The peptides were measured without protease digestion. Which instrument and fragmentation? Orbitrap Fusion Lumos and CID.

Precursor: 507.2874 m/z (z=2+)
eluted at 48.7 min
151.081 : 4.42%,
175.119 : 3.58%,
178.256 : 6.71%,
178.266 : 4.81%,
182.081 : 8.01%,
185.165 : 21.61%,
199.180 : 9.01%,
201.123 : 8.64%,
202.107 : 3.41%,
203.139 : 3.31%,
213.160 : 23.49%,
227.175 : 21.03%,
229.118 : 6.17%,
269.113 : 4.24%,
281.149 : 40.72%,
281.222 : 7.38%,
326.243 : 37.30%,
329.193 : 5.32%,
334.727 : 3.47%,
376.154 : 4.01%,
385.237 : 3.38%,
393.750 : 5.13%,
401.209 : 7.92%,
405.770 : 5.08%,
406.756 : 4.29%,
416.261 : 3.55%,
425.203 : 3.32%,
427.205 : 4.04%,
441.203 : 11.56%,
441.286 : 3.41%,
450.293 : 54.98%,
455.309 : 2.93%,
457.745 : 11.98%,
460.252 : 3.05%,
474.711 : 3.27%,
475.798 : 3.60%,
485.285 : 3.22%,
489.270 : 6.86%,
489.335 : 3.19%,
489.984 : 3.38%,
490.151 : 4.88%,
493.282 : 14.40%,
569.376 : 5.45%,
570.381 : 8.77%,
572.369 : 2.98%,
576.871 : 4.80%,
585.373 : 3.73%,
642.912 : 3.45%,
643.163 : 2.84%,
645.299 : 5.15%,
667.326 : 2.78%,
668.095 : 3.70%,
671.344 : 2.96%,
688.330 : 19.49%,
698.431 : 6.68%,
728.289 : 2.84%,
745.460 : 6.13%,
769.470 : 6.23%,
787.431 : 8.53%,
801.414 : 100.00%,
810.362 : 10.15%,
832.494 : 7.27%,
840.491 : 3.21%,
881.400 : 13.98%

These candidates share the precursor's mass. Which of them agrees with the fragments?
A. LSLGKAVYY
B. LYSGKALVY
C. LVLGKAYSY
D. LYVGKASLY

Result: C, LVLGKAYSY. In terms of matched b and y ions, the counts are 3 for A, 3 for B, 9 for C and 2 for D.

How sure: 95%
Ion assignments: 182.08 y1 +Y, 269.11 y2 +S, 688.33 y6, 801.41 y7 +L, 401.21 y7^2, 213.16 b2 +LV, 326.24 b3 +L, 745.46 b7, 832.49 b8 +S, 185.17 a2